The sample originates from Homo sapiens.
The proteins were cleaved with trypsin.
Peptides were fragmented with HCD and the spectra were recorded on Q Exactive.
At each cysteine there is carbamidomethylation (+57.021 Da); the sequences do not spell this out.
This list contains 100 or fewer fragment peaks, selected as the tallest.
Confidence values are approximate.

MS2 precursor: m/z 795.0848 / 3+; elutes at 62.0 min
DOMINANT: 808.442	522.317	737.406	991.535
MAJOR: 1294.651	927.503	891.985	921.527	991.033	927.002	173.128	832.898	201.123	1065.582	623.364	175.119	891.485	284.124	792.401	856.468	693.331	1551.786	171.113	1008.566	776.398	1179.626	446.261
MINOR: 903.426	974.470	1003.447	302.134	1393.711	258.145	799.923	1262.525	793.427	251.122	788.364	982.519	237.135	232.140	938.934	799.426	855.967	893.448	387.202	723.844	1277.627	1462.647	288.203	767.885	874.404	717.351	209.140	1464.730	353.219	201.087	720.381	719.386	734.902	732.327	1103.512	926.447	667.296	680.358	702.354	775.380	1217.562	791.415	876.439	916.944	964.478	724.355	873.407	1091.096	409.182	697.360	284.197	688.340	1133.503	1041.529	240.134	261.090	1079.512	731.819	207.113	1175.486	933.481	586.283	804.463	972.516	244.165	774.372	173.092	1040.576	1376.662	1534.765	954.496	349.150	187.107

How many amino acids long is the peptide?
Length: 23 residues.

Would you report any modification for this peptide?
No reportable modification.

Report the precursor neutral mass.
2382.233 Da, from (m/z − 1.00728) × 3.

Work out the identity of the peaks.
175.119 y1 +R | 288.203 y2 +L | 522.317 y4 +PH | 623.364 y5 +T | 737.406 y6 +N | 808.442 y7 +A | 921.527 y8 +L | 1008.566 y9 +S | 1065.582 y10 +G | 1179.626 y11 +N | 1294.651 y12 +D | 1393.711 y13 +V | 697.360 y13 2+ | 1551.786 y15 +SA | 776.398 y15 2+ | 933.481 y18 2+ +NSI | 171.113 b2 +LG | 284.197 b3 +L | 720.381 y6-NH3 | 791.415 y7-NH3 | 991.535 y9-NH3 | 1277.627 y12-NH3 | 1534.765 y15-NH3 | 767.885 y15-NH3 2+ | 1041.529 y20-H2O 2+ | 353.219 b4-H2O | 702.354 b7-NH3 | 972.516 b10-H2O | 173.128 LS-CO internal | 201.123 LS internal | 240.134 GLS-H2O internal | 258.145 GLS internal | 349.150 SFN internal

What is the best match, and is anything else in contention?
LGLSFNSISAVDNGSLANTPHLR (prob. 0.99)

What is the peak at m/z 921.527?
The peak at m/z 921.527 comes from y8, that is, the last 8 residues (LANTPHLR), charge 1+.

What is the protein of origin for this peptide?
Decorin (DCN, P07585), residues 250 to 272.

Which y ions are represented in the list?
y1, y2, y4, y5, y6, y7, y8, y9, y10, y11, y12, y13, y15 and y18.